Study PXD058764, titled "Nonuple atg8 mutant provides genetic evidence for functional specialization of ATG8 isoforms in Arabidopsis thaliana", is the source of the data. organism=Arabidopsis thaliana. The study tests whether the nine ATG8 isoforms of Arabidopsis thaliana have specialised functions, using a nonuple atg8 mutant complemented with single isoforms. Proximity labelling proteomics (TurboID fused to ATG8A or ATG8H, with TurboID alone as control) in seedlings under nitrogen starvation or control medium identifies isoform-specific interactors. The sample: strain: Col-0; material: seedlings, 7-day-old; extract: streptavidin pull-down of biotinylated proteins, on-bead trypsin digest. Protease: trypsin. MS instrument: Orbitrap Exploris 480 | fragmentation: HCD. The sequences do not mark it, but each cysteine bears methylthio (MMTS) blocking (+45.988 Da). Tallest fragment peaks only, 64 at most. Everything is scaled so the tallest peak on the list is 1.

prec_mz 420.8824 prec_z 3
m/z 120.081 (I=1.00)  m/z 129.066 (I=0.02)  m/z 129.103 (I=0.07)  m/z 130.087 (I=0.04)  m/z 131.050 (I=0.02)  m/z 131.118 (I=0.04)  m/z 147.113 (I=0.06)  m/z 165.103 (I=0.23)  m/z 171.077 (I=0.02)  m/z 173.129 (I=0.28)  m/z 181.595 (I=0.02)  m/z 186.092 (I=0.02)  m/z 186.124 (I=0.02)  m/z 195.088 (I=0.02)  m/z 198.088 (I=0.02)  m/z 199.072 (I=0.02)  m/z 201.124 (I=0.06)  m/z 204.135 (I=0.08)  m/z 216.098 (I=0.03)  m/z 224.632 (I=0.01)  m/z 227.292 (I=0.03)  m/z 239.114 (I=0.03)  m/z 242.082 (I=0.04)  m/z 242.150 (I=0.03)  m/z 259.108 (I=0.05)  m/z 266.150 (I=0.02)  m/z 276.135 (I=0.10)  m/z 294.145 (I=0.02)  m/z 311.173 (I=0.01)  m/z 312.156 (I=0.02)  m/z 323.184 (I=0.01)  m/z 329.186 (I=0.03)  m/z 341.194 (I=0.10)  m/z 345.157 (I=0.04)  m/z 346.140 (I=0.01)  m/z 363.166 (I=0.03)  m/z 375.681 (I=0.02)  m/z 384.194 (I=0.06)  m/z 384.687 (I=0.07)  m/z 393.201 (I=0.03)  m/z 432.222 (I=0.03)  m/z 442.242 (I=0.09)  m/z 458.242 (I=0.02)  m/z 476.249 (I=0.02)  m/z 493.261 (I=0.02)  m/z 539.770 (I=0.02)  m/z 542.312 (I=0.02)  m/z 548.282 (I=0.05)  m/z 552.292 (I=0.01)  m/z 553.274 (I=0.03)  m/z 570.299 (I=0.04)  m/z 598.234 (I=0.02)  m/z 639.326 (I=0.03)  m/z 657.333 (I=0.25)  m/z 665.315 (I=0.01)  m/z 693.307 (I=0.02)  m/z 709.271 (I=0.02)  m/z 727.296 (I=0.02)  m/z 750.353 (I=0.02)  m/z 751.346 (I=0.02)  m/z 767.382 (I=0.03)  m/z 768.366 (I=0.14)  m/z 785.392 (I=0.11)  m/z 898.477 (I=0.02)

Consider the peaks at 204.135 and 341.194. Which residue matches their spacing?
The distance between the peaks is 137.059, which fits the residue mass of histidine (H), 137.059.

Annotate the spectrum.
- 147.113: y1
- 204.135: y2
- 341.194: y3
- 442.242: y4
- 570.299: y5
- 657.333: y6
- 785.392: y7
- 393.201: y7^2+
- 898.477: y8
- 493.261: y9^2+
- 276.135: b2
- 363.166: b3
- 476.249: b4
- 129.103: y1-H2O
- 130.087: y1-NH3
- 186.124: y2-H2O
- 323.184: y3-H2O
- 552.292: y5-H2O
- 553.274: y5-NH3
- 639.326: y6-H2O
- 767.382: y7-H2O
- 768.366: y7-NH3
- 384.194: y7-H2O^2+
- 384.687: y7-NH3^2+
- 548.282: y10-H2O^2+
- 259.108: b2-NH3
- 345.157: b3-H2O
- 346.140: b3-NH3
- 458.242: b4-H2O
- 173.129: internal SL-CO
- 195.088: internal HG
- 198.088: internal QS-H2O
- 201.124: internal SL
- 216.098: internal QS
- 239.114: internal TH
- 242.150: internal LQ
- 120.081: immonium F

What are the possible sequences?
FQSLQSQTHGK
Posterior probability: 99%

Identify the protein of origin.
(thale cress) hypothetical protein (At4g37300, A0A7G2F438), residues 66 to 76 (shared; other genes: 2).

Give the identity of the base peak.
The ion immonium F gives the peak at m/z 120.081; it corresponds to the immonium ion of phenylalanine.